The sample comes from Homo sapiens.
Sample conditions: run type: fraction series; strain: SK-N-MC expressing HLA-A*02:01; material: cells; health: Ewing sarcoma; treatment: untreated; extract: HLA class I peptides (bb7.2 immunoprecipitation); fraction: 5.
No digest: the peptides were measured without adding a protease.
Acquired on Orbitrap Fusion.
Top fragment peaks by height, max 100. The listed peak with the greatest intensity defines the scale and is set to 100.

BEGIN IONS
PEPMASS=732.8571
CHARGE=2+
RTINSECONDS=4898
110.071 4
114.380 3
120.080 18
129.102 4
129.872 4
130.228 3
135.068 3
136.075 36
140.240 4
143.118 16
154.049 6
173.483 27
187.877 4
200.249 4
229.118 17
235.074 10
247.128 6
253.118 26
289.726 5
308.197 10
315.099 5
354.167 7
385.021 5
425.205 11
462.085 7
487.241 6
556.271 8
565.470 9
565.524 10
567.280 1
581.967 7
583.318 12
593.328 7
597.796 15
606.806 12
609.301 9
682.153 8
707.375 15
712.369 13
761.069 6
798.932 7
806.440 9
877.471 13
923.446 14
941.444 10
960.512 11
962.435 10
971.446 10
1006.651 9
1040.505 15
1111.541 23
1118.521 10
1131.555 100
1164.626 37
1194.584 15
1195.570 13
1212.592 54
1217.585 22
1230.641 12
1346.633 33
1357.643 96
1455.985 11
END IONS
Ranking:
1) SM[+15.9949]PPIGLDNVATYA (confidence 99%)
Modified residues: oxidation on M2
Bonds covered: 7 of 13
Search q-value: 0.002
Source protein: Annexin A11 (ANXA11, P50995)
Position in protein: 33-46
Observed mass: 1463.700 Da
Annotation: imm. Y 136.075 | b2 235.074 | y2 253.118 | int(PPI) 308.197 | y3 354.167 | y4 425.205 | int(PPIGLD) 593.328 | b7 712.369 | y9 923.446 | b9 941.444 | b10 1040.505 | b11 1111.541 | b12-18 1194.584 | b12-17 1195.570 | b12 1212.592 | y12 1230.641 | b13-18 1357.643